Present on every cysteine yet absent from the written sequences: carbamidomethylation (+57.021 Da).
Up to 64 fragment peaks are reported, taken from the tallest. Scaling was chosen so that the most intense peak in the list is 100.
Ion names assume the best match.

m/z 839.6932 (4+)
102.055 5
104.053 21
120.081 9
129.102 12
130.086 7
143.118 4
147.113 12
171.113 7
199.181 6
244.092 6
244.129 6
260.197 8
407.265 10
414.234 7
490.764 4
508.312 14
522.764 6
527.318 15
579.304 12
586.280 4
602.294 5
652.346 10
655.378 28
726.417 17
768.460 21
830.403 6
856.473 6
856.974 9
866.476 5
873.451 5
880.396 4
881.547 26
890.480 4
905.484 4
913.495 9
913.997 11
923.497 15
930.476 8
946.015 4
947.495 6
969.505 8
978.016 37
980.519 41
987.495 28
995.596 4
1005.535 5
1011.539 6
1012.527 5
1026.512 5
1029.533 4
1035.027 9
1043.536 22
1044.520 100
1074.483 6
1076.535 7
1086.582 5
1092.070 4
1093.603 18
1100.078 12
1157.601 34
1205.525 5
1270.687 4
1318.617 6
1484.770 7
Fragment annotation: 102.055 (imm(E)) | 104.053 (imm(M)) | 120.081 (imm(F)) | 129.102 (y1-18) | 130.086 (y1-17) | 143.118 (a2) | 147.113 (y1) | 171.113 (b2) | 244.092 (int. NE) | 244.129 (int. DK) | 260.197 (y2) | 407.265 (y3) | 414.234 (b4) | 490.764 (y10-64^2) | 508.312 (y4) | 522.764 (y10^2) | 527.318 (b5) | 579.304 (y11^2) | 652.346 (b17^3) | 655.378 (b6) | 726.417 (y6) | 768.460 (b7) | 856.473 (b15^2) | 856.974 (b15^2 13C) | 866.476 (y8-64) | 873.451 (y7) | 881.547 (b8) | 913.495 (b16^2) | 913.997 (b16^2 13C) | 923.497 (y9-64) | 930.476 (y8) | 978.016 (b17^2) | 980.519 (y10-64) | 987.495 (y9) | 995.596 (b9) | 1026.512 (y10-18) | 1035.027 (b18-17^2) | 1043.536 (b18^2) | 1044.520 (y10) | 1093.603 (y11-64) | 1100.078 (b19^2) | 1157.601 (y11) | 1270.687 (y12) | 1484.770 (b13)
ID: VADKIQLINNM[Oxidation]LDKVNEMIIGGGM[Oxidation]AFTFLK
Confidence in the match: 99%
Molecular formula: C149H247N37O44S3 | Theoretical neutral mass: 3354.7390 Da | Share of listed intensity explained: 86% | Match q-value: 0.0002 | Protein's organism: Homo sapiens | Order taken from the database: V1-A2, D3-K4, N10-D13, K14-V15, A25-F26

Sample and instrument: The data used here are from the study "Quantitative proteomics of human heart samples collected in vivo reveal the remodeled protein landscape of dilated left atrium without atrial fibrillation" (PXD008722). The biological material was derived from Homo sapiens. The sample: material: right atrium biopsy; clinical group: mitral valve regurgitation; fraction: 7. Proteins were cut into peptides with trypsin. Instrument and fragmentation method: Q Exactive, HCD.